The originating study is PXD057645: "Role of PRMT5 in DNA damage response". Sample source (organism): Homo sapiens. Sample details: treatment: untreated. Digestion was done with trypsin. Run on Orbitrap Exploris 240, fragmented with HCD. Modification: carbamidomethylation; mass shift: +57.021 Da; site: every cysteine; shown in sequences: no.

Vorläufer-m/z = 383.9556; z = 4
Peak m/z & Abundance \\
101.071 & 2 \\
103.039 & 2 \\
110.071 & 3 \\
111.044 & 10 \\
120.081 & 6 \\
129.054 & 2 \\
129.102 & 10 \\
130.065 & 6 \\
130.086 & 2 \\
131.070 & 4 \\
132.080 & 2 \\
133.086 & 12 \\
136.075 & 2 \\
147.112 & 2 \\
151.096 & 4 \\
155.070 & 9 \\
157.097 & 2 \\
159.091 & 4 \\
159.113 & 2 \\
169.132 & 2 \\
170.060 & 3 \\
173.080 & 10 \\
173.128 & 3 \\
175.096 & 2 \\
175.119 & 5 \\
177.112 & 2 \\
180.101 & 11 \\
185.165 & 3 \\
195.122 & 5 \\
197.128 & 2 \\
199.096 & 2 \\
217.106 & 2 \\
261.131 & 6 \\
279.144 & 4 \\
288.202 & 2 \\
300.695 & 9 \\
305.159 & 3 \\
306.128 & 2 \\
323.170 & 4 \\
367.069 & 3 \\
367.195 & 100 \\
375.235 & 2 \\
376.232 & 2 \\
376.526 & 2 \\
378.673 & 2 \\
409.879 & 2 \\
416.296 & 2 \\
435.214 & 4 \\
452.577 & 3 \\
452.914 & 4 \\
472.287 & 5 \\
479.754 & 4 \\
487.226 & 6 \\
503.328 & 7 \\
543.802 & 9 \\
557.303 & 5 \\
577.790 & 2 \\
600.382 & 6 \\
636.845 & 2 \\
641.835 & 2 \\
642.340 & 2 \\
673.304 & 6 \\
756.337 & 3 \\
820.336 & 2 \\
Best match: IM[+15.9949]WSQRDPSLRK
Assignment confidence: good, 90%
Alternatives: n/a
Modified residues: oxidation on M2
Elemental formula: C66H109N21O19S
Precursor error: +0.2 ppm
Share of listed intensity explained: 16%
Backbone bonds with an ion: 6 of 11
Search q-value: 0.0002
Precursor neutral mass: 1531.793 Da
Labelled peaks: 101.07 -> immonium Q, 129.10 -> y(1)-H2O, 130.09 -> y(1)-NH3, 147.11 -> y(1), 159.09 -> immonium W, 197.13 -> b(2)-CH4SO, 300.70 -> y(5)(2+), 416.30 -> y(3), 503.33 -> y(4), 543.80 -> y(9)(2+), 600.38 -> y(5), 636.85 -> y(10)(2+)